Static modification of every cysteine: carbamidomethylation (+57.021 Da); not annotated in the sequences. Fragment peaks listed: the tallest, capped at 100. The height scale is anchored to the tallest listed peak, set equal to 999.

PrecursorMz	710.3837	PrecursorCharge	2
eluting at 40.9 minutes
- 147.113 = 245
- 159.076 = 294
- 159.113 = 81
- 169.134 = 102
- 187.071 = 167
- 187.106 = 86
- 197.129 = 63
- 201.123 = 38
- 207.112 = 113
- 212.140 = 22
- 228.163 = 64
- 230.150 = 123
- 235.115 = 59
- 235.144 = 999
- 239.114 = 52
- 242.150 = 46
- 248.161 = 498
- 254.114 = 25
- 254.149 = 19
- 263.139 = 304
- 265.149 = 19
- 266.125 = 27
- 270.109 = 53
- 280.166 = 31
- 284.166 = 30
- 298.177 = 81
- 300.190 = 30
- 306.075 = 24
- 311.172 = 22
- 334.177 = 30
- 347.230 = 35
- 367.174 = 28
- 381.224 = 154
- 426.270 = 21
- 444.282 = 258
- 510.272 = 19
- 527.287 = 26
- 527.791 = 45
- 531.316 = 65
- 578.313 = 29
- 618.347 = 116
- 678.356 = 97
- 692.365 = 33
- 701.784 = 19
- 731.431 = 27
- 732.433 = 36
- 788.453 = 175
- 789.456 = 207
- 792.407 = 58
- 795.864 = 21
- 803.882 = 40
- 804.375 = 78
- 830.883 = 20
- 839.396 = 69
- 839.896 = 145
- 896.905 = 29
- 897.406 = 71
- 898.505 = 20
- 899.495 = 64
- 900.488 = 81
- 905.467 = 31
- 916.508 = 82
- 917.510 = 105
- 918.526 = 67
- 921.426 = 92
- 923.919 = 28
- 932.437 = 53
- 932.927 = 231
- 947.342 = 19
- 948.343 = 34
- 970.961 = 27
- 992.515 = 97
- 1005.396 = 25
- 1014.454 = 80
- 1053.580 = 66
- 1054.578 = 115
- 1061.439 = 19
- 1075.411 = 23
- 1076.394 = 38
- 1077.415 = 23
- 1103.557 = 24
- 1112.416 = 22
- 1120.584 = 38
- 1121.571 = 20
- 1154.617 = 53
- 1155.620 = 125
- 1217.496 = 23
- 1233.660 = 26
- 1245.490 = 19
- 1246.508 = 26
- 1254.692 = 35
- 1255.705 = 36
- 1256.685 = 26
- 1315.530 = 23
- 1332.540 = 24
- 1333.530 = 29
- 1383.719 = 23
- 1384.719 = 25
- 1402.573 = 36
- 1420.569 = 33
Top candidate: SVLQSINPAEPHK (prob. 0.90)
Modifications: none | Formula: C62H102N18O20 | Share of listed intensity explained: 13% | Backbone bonds with an ion: 9 of 12 | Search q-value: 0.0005 | Protein's organism: Homo sapiens | Measured neutral mass: 1418.753 Da | Residues whose order the peaks leave open: S1-V2, P8-A9, P11-H12
Assigned peaks:
| m/z | ion |
|---|---|
| 147.113 | y1 +K |
| 381.224 | y3 +PH |
| 510.272 | y4 +E |
| 678.356 | y6 +PA |
| 792.407 | y7 +N |
| 905.467 | y8 +I |
| 992.515 | y9 +S |
| 1120.584 | y10 +Q |
| 1233.660 | y11 +L |
| 187.106 | b2 +SV |
| 300.190 | b3 +L |
| 1103.557 | y10-NH3 |
| 159.113 | a2 |

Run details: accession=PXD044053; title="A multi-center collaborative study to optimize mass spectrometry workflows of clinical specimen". Taxon: Homo sapiens. For digestion, trypsin was used. Fragmentation used: HCD.